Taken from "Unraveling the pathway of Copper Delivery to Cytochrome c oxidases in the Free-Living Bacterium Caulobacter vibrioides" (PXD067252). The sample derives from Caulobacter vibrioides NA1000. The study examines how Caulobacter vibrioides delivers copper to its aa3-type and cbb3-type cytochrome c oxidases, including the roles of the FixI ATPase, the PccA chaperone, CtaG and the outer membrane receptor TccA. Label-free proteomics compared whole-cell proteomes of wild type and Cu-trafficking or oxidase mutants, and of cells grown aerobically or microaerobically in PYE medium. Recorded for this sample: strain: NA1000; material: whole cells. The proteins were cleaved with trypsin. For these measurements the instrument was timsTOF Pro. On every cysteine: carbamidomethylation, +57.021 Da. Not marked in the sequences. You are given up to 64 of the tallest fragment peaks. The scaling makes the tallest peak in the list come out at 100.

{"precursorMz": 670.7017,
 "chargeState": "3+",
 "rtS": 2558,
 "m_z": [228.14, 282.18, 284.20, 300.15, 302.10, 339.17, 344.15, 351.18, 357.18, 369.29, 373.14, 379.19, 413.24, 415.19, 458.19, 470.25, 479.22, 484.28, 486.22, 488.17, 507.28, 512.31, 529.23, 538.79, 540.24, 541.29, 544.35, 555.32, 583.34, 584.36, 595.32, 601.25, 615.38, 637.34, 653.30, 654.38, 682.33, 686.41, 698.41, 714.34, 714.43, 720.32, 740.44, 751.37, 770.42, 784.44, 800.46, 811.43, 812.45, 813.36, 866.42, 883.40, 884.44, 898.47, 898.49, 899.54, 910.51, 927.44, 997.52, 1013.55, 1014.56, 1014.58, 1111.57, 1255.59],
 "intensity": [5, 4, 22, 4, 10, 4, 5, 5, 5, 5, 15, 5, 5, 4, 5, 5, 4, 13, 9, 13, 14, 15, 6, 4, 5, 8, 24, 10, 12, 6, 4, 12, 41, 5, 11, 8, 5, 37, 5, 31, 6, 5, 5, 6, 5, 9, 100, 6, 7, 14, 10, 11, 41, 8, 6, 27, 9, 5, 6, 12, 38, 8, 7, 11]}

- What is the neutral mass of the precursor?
  The neutral mass is 2009.083 Da, from (m/z − 1.00728) × 3.

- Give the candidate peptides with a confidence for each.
  VAIIDAADDLNVNAANAVLK - 99%

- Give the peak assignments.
  284.20 is b(3) | 302.10 is internal ADD | 344.15 is internal DDL | 413.24 is internal AIID | 458.19 is internal DDLN | 512.31 is b(5) | 544.35 is y(5) | 555.32 is y(11)-NH3(2+) | 583.34 is b(6) | 615.38 is y(6) | 654.38 is b(7) | 686.41 is y(7) | 800.46 is y(8) | 866.42 is b(9)-H2O | 884.44 is b(9) | 899.54 is y(9) | 997.52 is b(10) | 1013.55 is y(10) | 1111.57 is b(11)

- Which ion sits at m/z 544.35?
  The m/z 544.35 peak is y(5), meaning the last 5 residues (NAVLK), charge 1+.

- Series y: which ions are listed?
  y5, y6, y7, y8, y9 and y10.

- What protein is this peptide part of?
  DNA polymerase III, delta' subunit (CCNA_01899, A0A0H3C919), residues 129 to 148.